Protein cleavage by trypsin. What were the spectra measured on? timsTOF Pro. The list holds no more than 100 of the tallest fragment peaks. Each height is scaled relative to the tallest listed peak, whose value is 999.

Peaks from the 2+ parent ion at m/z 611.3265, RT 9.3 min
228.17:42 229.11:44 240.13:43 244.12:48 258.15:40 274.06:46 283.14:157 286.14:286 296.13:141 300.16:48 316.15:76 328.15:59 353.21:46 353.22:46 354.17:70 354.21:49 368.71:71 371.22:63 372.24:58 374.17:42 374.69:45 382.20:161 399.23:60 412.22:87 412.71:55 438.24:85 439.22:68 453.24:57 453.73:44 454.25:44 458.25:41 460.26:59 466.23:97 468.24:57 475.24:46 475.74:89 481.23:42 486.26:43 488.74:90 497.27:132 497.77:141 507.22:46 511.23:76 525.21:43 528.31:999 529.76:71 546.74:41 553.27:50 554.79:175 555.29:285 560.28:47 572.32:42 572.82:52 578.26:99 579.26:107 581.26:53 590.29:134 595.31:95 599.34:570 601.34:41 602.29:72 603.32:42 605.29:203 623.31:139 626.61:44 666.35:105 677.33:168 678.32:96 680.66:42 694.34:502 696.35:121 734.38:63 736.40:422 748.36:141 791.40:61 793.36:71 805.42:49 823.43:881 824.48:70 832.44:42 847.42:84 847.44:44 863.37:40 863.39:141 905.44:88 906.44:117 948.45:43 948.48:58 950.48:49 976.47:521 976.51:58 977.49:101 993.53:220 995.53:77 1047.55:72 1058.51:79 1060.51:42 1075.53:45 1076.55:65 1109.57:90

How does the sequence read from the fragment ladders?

Given a precursor m/z of 611.3265 and a charge of 2+, the neutral mass equals 1220.638 Da.

Series: y; read from: C-terminus; start: water plus a proton (19.018):
y? 528.31: +509.29 = a gap of unknown composition
y? 599.34: +71.03 = A
y? 736.40: +137.06 = H
y? 823.43: +87.03 = S
y? 993.53: +170.10 = a gap that may be A + V, or G + L/I (this step gives no order)
Last y -> MH+ (whole peptide): 228.12 = a gap that may be D + L/I, or E + V (this step gives no order)

b series, reading in from the N-terminus, initial value a proton (1.007):
b2 229.11: +228.10 = a gap that may be D + L/I, or E + V, or M + P, or N + N (this step gives no order)
b3 286.14: +57.03 = G
b4 399.23: +113.09 = L/I
b5 486.26: +87.03 = S
b6 623.31: +137.05 = H
b7 694.34: +71.03 = A
b8 791.40: +97.06 = P
b9 905.44: +114.04 = N
b10 976.47: +71.03 = A
b11 1075.53: +99.06 = V
Beyond the last b ion, up to the whole peptide (MH+, less water): 128.11 = K

Result: [228.10]GLSHAPNAVK, incomplete where a mass is shown. I and L are not distinguished.

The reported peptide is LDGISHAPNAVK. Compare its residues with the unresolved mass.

228.10: LD, 228.111 by calculation
The whole peptide comes to 1220.651 Da, against 1220.638 measured.

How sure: firm
Peak identities:
- 528.31: y5
- 599.34: y6
- 736.40: y7
- 368.71: y7++
- 823.43: y8
- 412.22: y8++
- 993.53: y10
- 497.27: y10++
- 554.79: y11++
- 229.11: b2
- 286.14: b3
- 399.23: b4
- 486.26: b5
- 623.31: b6
- 694.34: b7
- 791.40: b8
- 905.44: b9
- 976.47: b10
- 488.74: b10++
- 1075.53: b11
- 228.17: y2-H2O
- 805.42: y8-H2O
- 976.51: y10-NH3
- 468.24: b5-H2O
- 605.29: b6-H2O
- 1058.51: b11-NH3
- 529.76: b11-NH3++
- 258.15: a3
- 371.22: a4
- 666.35: a7
- 948.48: a10
- 1047.55: a11
- 283.14: int(APN)
- 296.13: int(SHA)
- 354.17: int(APNA)
- 382.20: int(PNAV)
- 497.77: y10++ M+1